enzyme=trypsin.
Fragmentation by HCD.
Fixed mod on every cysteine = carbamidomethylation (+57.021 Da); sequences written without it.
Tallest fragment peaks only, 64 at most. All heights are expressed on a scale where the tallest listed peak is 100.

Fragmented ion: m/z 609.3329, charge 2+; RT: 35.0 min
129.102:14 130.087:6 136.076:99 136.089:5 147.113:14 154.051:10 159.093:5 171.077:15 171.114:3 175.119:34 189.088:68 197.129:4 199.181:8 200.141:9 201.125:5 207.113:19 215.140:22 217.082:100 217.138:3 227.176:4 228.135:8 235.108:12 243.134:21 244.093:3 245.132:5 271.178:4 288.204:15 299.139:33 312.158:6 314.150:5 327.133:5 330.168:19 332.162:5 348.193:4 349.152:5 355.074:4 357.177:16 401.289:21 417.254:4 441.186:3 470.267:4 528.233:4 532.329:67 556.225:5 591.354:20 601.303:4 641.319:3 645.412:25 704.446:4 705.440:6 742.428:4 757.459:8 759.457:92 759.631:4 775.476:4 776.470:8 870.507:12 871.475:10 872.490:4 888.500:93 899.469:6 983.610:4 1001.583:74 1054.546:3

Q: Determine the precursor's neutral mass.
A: The neutral mass is 1216.651 Da, from (m/z − 1.00728) × 2.

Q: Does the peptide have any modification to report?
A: Nope.

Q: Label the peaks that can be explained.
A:
y1 +R 175.119
y2 +I 288.204
y3 +L 401.289
y4 +M 532.329
y5 +I 645.412
y6 +N 759.457
y7 +E 888.500
y8 +L 1001.583
b2 +SE 217.082
b3 +L 330.168
y2-NH3 271.178
y6-NH3 742.428
y7-NH3 871.475
b3-H2O 312.158
b5-NH3 556.225
a2 189.088
internal LI-CO 199.181
internal NI-CO 200.141
internal EL-CO 215.140
internal IM-CO 217.138
internal LI 227.176
internal NI 228.135
internal EL 243.134
internal EN 244.093
internal IM 245.132
internal LEN 357.177

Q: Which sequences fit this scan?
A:
1. SELENIMLIR (confidence 99%)

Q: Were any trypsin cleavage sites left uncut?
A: The peptide contains none.

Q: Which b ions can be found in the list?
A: b2 and b3.

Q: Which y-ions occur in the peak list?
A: y1, y2, y3, y4, y5, y6, y7 and y8.

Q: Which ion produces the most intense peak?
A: The ion observed at m/z 217.082 is b2. It represents the first 2 residues (SE), charge 1+.